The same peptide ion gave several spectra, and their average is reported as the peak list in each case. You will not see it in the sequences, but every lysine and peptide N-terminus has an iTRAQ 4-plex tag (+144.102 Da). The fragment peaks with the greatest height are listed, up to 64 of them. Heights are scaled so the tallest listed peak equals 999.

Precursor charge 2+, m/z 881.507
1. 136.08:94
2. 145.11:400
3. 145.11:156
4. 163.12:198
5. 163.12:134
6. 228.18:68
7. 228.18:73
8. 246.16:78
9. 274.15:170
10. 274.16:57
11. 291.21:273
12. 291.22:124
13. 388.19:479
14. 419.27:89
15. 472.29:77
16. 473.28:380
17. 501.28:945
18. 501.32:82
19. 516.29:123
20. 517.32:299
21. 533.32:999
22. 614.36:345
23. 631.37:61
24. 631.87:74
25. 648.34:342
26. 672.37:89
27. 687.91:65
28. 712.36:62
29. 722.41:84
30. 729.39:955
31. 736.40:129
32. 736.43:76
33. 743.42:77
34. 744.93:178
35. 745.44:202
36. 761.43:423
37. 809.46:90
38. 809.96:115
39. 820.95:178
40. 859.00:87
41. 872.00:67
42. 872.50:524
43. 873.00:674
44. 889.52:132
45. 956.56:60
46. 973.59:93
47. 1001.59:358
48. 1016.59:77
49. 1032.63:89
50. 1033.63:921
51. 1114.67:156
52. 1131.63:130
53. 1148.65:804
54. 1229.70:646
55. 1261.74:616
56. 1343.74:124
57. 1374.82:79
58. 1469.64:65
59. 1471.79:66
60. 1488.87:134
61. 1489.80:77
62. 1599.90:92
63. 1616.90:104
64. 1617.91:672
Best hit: ENIIDKLDNQK - 99%
Theoretical neutral mass: 1760.9998 Da
Intensity explained: 82%
Peak assignments: 533.32 -> y3, 729.39 -> b5, 501.28 -> b3, 1033.63 -> y6, 1148.65 -> y7, 873.00 -> prec-NH3^2, 1229.70 -> b8, 1261.74 -> y8, 872.50 -> prec-H2O^2, 388.19 -> b2, 761.43 -> y5, 145.11 -> tag ion, 473.28 -> a3, 1001.59 -> b6, 614.36 -> b4, 648.34 -> y4, 517.32 -> y6^2, 291.21 -> y1, 745.44 -> y10^2 iso1, 744.93 -> y10^2, 274.15 -> b1, 1114.67 -> b7, 1488.87 -> y10, 1131.63 -> y7-NH3, 736.40 -> b10^2, 1343.74 -> b9, 516.29 -> y3-NH3, 973.59 -> a6, 419.27 -> y2, 672.37 -> b9^2, 501.32 -> int. IDK, 1374.82 -> y9, 246.16 -> a1, 1016.59 -> y6-NH3, 743.42 -> y5-H2O, 736.43 -> y10-NH3^2, 631.87 -> y8^2 iso1, 1471.79 -> b10, 687.91 -> y9^2, 712.36 -> b5-NH3, 631.37 -> y8^2

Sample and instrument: The sample analysed here came from Plasmodium falciparum. Peptide fragmentation: HCD.